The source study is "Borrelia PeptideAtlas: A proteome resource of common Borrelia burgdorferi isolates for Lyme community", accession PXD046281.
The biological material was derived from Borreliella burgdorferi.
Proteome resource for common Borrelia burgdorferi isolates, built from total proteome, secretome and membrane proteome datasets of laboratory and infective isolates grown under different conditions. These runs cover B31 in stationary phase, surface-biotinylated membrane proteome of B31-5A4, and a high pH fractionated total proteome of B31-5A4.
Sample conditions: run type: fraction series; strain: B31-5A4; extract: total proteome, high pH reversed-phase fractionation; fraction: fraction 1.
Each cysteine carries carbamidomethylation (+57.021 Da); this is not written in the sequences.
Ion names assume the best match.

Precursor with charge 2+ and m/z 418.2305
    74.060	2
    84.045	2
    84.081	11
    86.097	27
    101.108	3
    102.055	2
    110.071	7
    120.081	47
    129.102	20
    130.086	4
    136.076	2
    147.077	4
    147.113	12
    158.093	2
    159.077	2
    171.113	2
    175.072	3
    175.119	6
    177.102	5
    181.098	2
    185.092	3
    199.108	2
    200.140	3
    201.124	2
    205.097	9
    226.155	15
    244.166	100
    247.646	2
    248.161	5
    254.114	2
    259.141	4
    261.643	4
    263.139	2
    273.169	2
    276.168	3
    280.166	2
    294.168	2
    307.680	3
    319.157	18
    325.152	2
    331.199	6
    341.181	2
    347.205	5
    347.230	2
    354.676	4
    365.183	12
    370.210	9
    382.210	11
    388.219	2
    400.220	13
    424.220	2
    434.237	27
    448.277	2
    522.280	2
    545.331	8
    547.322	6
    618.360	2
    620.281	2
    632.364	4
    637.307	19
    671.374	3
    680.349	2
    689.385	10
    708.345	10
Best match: no reliable match